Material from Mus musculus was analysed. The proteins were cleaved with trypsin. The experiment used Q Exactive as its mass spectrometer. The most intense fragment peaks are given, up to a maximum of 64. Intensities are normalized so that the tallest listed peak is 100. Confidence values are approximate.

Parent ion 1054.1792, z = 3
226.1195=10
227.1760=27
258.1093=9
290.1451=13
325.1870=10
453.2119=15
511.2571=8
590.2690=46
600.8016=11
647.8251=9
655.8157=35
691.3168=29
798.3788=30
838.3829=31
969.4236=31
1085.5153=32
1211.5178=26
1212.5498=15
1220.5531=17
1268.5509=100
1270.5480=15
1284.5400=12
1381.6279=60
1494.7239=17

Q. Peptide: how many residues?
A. Its length is 27 residues.

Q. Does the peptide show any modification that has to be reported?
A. Yes: oxidation on M4 and oxidation on M7.

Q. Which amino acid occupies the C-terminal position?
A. That is arginine (R).

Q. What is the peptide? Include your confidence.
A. LLEM(+15.99)NLM(+15.99)HAPQVADAILGNQMFTHYDR
Probability correct: 99%

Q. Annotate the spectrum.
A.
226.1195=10 int. PQ
227.1760=27 b2
258.1093=9 int. ADA
290.1451=13 y2
325.1870=10 int. PQV
453.2119=15 y3
511.2571=8 unknown
590.2690=46 y4
600.8016=11 unknown
647.8251=9 unknown
655.8157=35 b11++
691.3168=29 y5
798.3788=30 b14++
838.3829=31 y6
969.4236=31 y7
1085.5153=32 b9
1211.5178=26 y9
1212.5498=15 unknown
1220.5531=17 unknown
1268.5509=100 y10
1270.5480=15 unknown
1284.5400=12 unknown
1381.6279=60 y11
1494.7239=17 y12

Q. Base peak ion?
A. The ion at m/z 1268.5509 is y10, corresponding to the last 10 residues (GNQMFTHYDR), charge 1+.

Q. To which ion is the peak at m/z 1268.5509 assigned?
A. Peak m/z 1268.5509 -> y10: the last 10 residues (GNQMFTHYDR), charge 1+.

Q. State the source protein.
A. Clathrin heavy chain 1 (Cltc, Q68FD5), residues 584 to 610 (other genes whose proteins hold it: 1).

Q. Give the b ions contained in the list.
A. b2, b9, b11 and b14.